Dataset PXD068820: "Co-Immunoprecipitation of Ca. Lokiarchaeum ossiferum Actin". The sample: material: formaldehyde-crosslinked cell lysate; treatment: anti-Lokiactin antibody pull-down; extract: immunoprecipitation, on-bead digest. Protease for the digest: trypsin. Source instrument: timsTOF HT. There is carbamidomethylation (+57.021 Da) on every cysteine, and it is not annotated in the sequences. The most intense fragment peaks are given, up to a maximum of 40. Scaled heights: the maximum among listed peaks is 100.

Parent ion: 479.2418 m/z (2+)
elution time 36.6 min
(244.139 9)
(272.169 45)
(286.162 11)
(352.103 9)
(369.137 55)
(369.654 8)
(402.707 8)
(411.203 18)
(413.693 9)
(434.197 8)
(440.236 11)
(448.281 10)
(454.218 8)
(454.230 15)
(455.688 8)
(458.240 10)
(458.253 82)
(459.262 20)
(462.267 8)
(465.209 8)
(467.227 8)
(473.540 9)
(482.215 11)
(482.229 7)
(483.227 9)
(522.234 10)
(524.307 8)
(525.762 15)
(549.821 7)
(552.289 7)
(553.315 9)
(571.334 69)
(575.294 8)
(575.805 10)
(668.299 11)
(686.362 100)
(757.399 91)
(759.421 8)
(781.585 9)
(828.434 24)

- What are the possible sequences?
  EAADLWPR, probability 99%

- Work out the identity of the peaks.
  {"272.169": "y2", "458.253": "y3", "571.334": "y4", "686.362": "y5", "757.399": "y6", "828.434": "y7", "440.236": "y3-H2O", "369.137": "b4-H2O", "482.229": "b5-H2O", "668.299": "b6-H2O"}

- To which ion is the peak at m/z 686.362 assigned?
  It is y5 at m/z 686.362: the last 5 residues (DLWPR), charge 1+.

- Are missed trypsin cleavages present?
  None present.

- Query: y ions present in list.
  y2, y3, y4, y5, y6 and y7.